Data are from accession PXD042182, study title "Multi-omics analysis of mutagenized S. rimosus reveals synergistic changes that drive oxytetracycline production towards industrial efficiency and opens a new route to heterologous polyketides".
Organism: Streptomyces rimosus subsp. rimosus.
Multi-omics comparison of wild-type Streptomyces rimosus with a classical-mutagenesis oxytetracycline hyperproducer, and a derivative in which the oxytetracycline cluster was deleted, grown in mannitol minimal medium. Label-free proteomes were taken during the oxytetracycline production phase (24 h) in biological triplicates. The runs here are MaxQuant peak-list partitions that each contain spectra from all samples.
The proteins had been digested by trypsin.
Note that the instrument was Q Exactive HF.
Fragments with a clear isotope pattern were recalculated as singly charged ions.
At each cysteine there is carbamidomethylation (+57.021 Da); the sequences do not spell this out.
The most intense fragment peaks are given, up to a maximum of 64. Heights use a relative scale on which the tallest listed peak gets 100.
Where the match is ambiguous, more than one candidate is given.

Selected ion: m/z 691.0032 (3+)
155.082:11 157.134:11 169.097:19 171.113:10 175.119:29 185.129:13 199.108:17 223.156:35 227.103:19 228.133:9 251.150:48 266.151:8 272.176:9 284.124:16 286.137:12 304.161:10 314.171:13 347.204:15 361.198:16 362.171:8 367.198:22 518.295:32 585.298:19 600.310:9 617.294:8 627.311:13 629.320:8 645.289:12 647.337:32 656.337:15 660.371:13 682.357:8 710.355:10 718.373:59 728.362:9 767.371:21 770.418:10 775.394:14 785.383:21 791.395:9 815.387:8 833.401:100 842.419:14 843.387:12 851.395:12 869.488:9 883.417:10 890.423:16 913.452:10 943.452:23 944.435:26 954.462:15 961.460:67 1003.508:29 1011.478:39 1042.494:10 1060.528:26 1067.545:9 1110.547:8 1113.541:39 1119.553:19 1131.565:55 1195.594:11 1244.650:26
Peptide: PAPTPYTGPEVQDAETIER
Posterior probability: 0.99
Monoisotopic mass: 2069.9906 Da | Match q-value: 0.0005 | Source protein: Methionine aminopeptidase (map2, A0ABY3ZA35) | Measured neutral mass: 2069.988 Da | Residues the ladder does not order: P1-A2, P5-Y6, P9-E10, T16-I17
Peak assignments:
ion	m/z
y1	175.119
y2	304.161
y4	518.295
y5	647.337
y6	718.373
y7	833.401
y8	961.460
y9	1060.528
b2	169.097
b3	266.151
b4	367.198
b6	627.311
b7	728.362
b8	785.383
b10	1011.478
b11	1110.547
y5-H2O	629.320
y7-H2O	815.387
y8-H2O	943.452
y8-NH3	944.435
b7-H2O	710.355
b8-H2O	767.371
int(GP)	155.082
int(PT-CO)	171.113
int(PT)	199.108
int(PE)	227.103
int(VQ)	228.133
int(GPE)	284.124
int(TPY)	362.171
int(PTPYTG)	617.294
int(PYTGPE)	645.289